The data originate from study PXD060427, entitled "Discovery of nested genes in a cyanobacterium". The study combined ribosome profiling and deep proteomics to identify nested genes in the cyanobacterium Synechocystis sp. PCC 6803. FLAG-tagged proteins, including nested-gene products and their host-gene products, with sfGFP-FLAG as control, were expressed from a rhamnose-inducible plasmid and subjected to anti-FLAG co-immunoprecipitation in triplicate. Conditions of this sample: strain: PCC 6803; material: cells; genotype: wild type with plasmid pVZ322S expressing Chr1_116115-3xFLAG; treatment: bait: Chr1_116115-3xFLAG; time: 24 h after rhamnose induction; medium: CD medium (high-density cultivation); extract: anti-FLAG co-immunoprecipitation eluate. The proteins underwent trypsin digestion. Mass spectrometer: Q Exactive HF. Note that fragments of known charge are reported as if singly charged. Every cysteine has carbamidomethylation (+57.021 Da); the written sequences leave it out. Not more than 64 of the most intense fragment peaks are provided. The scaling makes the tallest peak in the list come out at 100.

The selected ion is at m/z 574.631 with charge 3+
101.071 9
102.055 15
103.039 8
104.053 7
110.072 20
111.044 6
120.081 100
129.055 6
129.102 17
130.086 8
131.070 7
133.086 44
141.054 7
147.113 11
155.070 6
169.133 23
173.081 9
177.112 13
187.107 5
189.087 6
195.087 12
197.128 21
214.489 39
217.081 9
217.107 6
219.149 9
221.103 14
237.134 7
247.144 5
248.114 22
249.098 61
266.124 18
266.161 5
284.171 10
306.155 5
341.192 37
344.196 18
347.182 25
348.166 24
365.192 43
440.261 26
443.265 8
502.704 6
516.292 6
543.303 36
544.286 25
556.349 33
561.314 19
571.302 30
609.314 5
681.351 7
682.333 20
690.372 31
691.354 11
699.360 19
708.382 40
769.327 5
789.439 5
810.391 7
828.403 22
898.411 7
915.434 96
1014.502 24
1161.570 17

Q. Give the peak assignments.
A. 101.071 is a_1, 102.055 is imm(E), 104.053 is imm(M), 110.072 is imm(H), 120.081 is imm(F), 129.102 is y_1-H2O, 130.086 is y_1-NH3, 147.113 is y_1, 169.133 is internal-VP-CO, 187.107 is internal-VS, 189.087 is internal-SE-CO, 195.087 is internal-GH, 197.128 is internal-VP, 217.081 is internal-SE, 219.149 is internal-VF-CO, 237.134 is internal-HV, 247.144 is internal-VF, 248.114 is b_2-H2O, 249.098 is b_2-NH3, 266.124 is b_2, 266.161 is y_2-H2O, 284.171 is y_2, 341.192 is y_3, 344.196 is internal-PVF, 347.182 is b_3-H2O, 348.166 is b_3-NH3, 365.192 is b_3, 440.261 is y_4, 443.265 is internal-VPVF, 543.303 is b_5-H2O, 544.286 is b_5-NH3, 561.314 is b_5, 571.302 is y_5, 682.333 is y_6-NH3, 690.372 is b_6-H2O, 691.354 is b_12++, 699.360 is y_6, 708.382 is b_6, 789.439 is b_7-H2O, 810.391 is y_7-H2O, 828.403 is y_7, 898.411 is y_8-NH3, 915.434 is y_8, 1014.502 is y_9, 1161.570 is y_10

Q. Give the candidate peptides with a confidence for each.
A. QHVPVFVSEQMVGHK
Est. probability: 99%

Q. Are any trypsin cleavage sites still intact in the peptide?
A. There are none.

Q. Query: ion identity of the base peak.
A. The ion imm(F) gives the peak at m/z 120.081; it corresponds to the immonium ion of phenylalanine.

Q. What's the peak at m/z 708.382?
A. The ion b_6 gives the peak at m/z 708.382; it corresponds to the first 6 residues (QHVPVF), charge 1+.

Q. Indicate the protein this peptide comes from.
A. Small ribosomal subunit protein uS19 (rpsS, P73316), residues 56 to 70.